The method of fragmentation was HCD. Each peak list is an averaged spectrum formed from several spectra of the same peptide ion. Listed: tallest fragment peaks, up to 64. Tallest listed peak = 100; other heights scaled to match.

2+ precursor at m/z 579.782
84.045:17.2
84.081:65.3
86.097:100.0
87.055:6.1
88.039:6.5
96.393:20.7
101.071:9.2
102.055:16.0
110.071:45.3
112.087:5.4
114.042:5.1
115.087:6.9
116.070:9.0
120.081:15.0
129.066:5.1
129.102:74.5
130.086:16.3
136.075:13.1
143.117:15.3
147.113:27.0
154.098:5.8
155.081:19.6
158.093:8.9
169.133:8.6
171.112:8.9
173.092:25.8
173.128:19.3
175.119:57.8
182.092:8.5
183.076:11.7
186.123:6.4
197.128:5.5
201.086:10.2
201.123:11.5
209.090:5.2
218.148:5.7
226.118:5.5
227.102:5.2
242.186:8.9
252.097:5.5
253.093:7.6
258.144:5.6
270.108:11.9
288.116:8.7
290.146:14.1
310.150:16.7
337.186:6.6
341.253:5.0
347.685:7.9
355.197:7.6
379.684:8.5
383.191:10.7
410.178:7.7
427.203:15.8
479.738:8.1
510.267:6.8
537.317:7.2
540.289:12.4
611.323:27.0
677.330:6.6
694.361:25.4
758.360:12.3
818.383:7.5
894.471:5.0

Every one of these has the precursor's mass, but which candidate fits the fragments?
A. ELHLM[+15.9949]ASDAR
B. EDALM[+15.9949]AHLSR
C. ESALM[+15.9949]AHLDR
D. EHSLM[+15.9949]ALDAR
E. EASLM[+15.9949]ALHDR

Answer: E
b and y ion matches: 1 for A, 1 for B, 7 for C, 1 for D and 10 for E.

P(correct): 0.99
Annotation: {"84.045": "E-H2O immonium", "86.097": "L/I immonium", "88.039": "D immonium", "102.055": "a1", "110.071": "H immonium", "112.087": "R-NH3 immonium", "158.093": "y1-NH3", "173.092": "a2", "173.128": "int SL-CO", "175.119": "y1", "183.076": "b2-H2O", "201.086": "b2", "201.123": "int SL", "253.093": "int HD", "270.108": "b3-H2O", "288.116": "b3", "290.146": "y2", "347.685": "y6-CH4SO++", "379.684": "y6++", "383.191": "b4-H2O", "410.178": "y3-NH3", "427.203": "y3", "479.738": "y8++", "540.289": "y4", "611.323": "y5", "694.361": "y6-CH4SO", "758.360": "y6", "894.471": "y8-CH4SO"}